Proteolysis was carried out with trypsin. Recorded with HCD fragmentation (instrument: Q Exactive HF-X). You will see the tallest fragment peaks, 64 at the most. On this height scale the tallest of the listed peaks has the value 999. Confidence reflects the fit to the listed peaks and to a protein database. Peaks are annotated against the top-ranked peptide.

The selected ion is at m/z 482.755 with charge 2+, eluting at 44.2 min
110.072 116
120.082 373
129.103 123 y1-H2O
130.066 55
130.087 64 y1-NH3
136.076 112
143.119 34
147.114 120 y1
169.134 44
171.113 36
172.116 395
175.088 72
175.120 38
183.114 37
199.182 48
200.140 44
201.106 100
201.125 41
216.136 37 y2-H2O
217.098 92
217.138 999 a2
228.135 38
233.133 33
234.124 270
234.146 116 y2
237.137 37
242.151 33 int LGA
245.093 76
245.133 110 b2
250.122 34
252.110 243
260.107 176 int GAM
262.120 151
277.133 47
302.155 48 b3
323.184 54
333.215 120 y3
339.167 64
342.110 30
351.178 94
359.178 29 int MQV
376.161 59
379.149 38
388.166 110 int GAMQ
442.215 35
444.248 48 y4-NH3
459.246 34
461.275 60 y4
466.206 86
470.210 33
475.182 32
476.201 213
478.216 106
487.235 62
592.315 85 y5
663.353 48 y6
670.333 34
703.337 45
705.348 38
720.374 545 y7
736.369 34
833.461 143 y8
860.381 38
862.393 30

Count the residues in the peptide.
Residues: 9.

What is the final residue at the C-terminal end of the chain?
Lysine [K].

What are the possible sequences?
1. MLGAMQVSK: 99%

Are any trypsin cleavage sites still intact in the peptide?
None were missed.

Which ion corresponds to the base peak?
Peak at m/z 217.138, assigned a2: the first 2 residues (ML), charge 1+, minus CO.